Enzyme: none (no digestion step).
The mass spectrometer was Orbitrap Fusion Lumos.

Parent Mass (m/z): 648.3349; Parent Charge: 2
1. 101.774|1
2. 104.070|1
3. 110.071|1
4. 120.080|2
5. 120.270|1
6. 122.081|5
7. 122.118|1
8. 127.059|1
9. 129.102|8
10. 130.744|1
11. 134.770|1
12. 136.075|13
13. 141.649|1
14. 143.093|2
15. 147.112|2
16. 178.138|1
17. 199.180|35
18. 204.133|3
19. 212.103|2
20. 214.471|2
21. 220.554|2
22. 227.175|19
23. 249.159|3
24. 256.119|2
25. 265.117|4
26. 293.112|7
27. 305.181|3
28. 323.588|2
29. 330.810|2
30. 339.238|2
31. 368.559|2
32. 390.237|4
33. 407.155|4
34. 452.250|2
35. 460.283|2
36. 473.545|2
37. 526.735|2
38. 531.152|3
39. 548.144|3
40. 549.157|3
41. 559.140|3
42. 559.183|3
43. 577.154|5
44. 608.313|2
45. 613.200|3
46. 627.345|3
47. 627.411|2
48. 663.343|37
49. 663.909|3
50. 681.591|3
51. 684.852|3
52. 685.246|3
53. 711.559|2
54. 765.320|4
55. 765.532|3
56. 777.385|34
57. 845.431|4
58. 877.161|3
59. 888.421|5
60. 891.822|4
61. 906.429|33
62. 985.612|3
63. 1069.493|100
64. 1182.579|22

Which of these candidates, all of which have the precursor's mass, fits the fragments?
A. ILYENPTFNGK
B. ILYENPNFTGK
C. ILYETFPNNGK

Candidate B. A count of matched b and y ions gives 9 for A, 11 for B and 8 for C.

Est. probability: 0.99
Matched peaks:
120.080,immonium F
129.102,y1-H2O
136.075,immonium Y
147.112,y1
199.180,a2
204.133,y2
212.103,int(NP)
227.175,b2
265.117,int(YE-CO)
293.112,int(YE)
305.181,y3
390.237,b3
407.155,int(YEN)
452.250,y4
526.735,y9-NH3++
663.343,y6
777.385,y7
888.421,y8-H2O
906.429,y8
1069.493,y9
1182.579,y10